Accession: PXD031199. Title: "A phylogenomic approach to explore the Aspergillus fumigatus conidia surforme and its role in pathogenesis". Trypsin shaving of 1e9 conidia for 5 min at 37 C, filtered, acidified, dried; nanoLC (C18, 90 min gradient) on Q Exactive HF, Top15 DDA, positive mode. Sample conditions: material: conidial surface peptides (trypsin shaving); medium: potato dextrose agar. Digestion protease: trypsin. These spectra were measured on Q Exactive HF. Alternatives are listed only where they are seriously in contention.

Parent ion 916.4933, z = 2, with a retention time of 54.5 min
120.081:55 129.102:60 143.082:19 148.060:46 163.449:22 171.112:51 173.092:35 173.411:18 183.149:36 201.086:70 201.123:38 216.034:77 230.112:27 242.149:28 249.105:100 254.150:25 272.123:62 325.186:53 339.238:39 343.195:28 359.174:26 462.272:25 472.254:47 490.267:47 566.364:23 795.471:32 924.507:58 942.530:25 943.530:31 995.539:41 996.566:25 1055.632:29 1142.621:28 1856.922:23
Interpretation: LGATFPIKNISAAEAVTE
Match confidence: good
Modified residues: none | Molecular formula: C82H134N20O27 | Bonds covered: 8 of 17 | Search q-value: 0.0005 | Peptide ends: one end was not made by the enzyme
Assigned peaks: imm. F 120.081, y(1) 148.060, b(2) 171.112, int GAT 230.112, b(3) 242.149, y(2) 249.105, int AAE 272.123, b(4)-H2O 325.186, int PIK 339.238, b(4) 343.195, a(5) 462.272, b(5)-H2O 472.254, b(5) 490.267, int PIKNI 566.364, b(9) 942.530, b(10) 1055.632